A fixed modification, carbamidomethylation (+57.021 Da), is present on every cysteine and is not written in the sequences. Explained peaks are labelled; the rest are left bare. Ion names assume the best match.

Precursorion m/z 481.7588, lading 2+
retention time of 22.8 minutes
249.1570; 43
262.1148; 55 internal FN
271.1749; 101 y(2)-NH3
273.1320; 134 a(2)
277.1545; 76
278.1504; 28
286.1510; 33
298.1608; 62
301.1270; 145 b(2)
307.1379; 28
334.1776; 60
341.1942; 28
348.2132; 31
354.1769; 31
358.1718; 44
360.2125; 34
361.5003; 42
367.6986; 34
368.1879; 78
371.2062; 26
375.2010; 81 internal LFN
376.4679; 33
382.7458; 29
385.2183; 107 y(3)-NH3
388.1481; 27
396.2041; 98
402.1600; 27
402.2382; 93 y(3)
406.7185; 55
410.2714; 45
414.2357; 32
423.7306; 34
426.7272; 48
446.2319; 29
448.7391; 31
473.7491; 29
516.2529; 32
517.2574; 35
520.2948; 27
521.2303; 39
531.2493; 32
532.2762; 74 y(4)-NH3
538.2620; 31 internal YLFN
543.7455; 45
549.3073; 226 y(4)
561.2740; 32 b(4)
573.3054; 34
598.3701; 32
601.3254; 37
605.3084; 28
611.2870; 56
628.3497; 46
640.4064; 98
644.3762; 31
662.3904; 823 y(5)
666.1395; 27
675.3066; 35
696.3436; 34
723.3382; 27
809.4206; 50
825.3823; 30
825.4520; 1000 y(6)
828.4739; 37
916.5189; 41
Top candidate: HYLFNLR (prob. 50%); else HYIFNLR (prob. 50%)
I/L variants: identical fragment masses.
Neutral mass: 961.503 Da

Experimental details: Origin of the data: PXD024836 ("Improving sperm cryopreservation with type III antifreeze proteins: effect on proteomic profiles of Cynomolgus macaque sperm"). Recorded for this sample: organism: Macaca fascicularis; material: sperm. Proteins were subjected to digestion with trypsin. Spectra from timsTOF Pro.